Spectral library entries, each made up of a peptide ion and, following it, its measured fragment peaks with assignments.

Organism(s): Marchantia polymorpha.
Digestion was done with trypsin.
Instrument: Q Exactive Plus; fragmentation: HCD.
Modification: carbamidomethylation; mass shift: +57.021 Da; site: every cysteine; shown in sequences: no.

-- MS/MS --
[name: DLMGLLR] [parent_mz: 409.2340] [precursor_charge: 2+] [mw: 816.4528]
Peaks
101.100:20;
103.762:19;
104.053:170 (imm(M));
110.071:25;
118.442:21;
120.081:74;
129.102:45;
130.086:40;
136.075:46;
140.949:18;
141.102:47;
141.187:20;
141.197:19;
141.314:21;
143.117:18;
147.112:58;
154.809:17;
159.091:21;
168.181:17;
169.133:22;
175.119:140 (y1);
183.112:61;
184.097:21;
201.104:32;
201.123:999 (a2);
201.142:27;
218.598:19;
229.117:242 (b2);
266.402:22;
266.500:18;
267.021:18;
271.175:70 (y2-NH3);
288.202:59 (y2);
302.152:27 (internal LMG);
320.925:17;
347.732:21;
348.517:18;
350.133:19;
356.709:19;
401.282:43 (y3);
458.307:602 (y4);
473.413:27;
487.202:21;
540.609:18;
572.317:37 (y5-NH3);
589.347:772 (y5);
589.423:13;
589.443:20;
712.416:28
Match probability: 85%
Also possible: DLMGILR (10%)

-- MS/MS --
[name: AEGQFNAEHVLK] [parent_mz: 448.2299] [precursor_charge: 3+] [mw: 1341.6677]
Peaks
101.071:120 (imm(Q));
102.055:493 (imm(E));
110.071:184 (imm(H));
120.081:433 (imm(F));
129.066:108;
129.102:376 (y1-H2O);
130.086:213 (y1-NH3);
136.075:86;
141.065:117;
143.117:183;
147.112:361 (y1);
152.034:50;
155.081:303;
158.092:52;
167.055:51;
169.061:271;
171.113:66;
173.092:999 (a2);
173.128:450;
175.086:70;
175.118:116;
183.113:87;
185.128:48;
185.164:59;
186.087:525;
201.087:456 (b2);
201.122:227;
231.112:53;
237.134:73;
251.102:89;
260.197:141 (y2);
261.155:62;
262.118:65;
297.118:157;
333.157:55 (internal GQF);
359.264:80 (y3);
360.028:113;
360.223:57;
361.026:267;
362.026:387;
363.180:135;
432.087:79;
437.213:51 (internal AEHV);
479.259:122 (y8++);
488.319:48;
496.323:149 (y4);
534.779:71 (y9-NH3++);
550.295:51;
551.256:61;
564.241:70;
571.800:81 (y10++);
581.251:137;
599.258:68;
625.367:135 (y5);
648.380:127;
694.334:255;
696.405:205 (y6);
698.321:84;
726.411:73;
793.415:50 (y7-NH3);
810.447:261 (y7);
811.440:101;
821.410:54;
957.514:312 (y8)
Match probability: 99%

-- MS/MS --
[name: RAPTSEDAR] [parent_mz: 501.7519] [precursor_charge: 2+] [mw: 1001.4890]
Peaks
101.190:23;
110.071:79;
112.087:49 (imm(R-NH3));
115.088:24;
116.070:22;
129.102:181;
130.086:32;
130.492:20;
141.101:22;
147.113:58;
157.108:56 (y1-H2O);
158.092:72 (y1-NH3);
175.119:258 (y1);
183.124:26;
209.104:79;
211.119:32 (b2-NH3);
228.145:58 (b2);
229.129:56 (y2-NH3);
246.156:999 (y2);
246.182:37;
258.144:38;
263.141:20;
275.208:90;
276.156:26;
286.136:23;
288.203:267;
289.206:297;
290.204:23;
308.600:19;
320.132:20;
338.145:39;
343.208:25;
344.215:205;
346.149:21;
348.439:25;
361.184:26 (y3);
388.184:32 (y7++);
425.254:30;
448.216:20;
465.246:26;
467.262:118;
473.209:27;
483.258:62;
492.742:40 (precursor-H2O++);
493.236:133 (precursor-NH3++);
549.732:24;
642.314:39 (b6);
683.525:24;
683.997:25;
685.354:43;
740.318:51 (b7-NH3);
756.341:26;
757.347:659 (b7);
775.360:45 (y7);
828.390:33 (b8);
846.387:62 (y8);
865.405:23;
943.425:27
Match probability: 99%